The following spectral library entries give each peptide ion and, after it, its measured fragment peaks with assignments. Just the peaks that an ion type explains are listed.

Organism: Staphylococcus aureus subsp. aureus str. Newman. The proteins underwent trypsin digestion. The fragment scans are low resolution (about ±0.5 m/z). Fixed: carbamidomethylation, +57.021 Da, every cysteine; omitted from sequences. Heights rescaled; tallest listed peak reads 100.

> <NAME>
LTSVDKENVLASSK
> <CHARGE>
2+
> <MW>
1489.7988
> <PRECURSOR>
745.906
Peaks
> 321.21(15%) (y3)
> 383.25(9%) (b4-H2O)
> 392.20(17%) (y4)
> 505.38(17%) (y5)
> 516.35(7%) (b5)
> 545.85(11%) (y10++)
> 595.37(16%) (y11++)
> 638.97(78%) (y12++)
> 689.49(50%) (y13++)
> 718.52(23%) (y7)
> 736.92(100%) (precursor-H2O++)
> 847.49(36%) (y8)
> 975.58(39%) (y9)
> 986.58(18%) (b9)
> 1090.53(53%) (y10)
> 1091.64(14%) (y10 isotope)
> 1099.64(13%) (b10)
> 1153.70(8%) (b11-NH3)
> 1170.67(15%) (b11)
> 1189.78(9%) (y11)
> 1257.77(8%) (b12)
> 1344.69(8%) (b13)
Probability correct: 0.99